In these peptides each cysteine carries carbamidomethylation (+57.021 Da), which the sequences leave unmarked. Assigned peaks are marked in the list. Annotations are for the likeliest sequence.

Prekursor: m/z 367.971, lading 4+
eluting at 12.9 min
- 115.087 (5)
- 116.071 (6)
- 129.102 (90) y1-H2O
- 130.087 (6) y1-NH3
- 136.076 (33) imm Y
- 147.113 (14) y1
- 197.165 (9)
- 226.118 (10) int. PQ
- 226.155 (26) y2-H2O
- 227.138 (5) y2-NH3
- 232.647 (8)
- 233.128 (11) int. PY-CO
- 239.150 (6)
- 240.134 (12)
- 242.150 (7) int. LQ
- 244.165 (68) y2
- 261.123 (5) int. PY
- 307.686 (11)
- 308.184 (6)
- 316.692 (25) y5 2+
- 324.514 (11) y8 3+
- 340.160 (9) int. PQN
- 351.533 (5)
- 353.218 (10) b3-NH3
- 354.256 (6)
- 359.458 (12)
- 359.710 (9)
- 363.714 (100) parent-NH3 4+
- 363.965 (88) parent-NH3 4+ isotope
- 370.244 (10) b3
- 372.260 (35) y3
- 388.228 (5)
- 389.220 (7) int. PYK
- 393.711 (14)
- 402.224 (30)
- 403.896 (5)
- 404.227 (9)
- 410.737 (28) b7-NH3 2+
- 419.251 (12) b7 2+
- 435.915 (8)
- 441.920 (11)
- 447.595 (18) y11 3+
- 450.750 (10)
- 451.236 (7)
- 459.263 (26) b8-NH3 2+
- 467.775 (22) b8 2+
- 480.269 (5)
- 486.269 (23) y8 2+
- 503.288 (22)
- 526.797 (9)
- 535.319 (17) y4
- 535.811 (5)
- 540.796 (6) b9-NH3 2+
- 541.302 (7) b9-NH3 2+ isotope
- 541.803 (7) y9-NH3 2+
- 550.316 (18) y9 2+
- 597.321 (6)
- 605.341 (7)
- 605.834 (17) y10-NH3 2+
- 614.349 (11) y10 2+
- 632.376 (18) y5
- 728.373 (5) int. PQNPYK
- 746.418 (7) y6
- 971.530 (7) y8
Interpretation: KLQKPQNPYKPK
Conf.: 99%
Mods: none; Elemental formula: C68H113N19O17; Monoisotopic mass: 1467.8562 Da; Matched intensity: 77%; Cleavages seen: 10 of 11; Measured neutral mass: 1467.855 Da

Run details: Sample conditions: run type: standard. Fragmentation was carried out by HCD. The peptides are synthetic standards.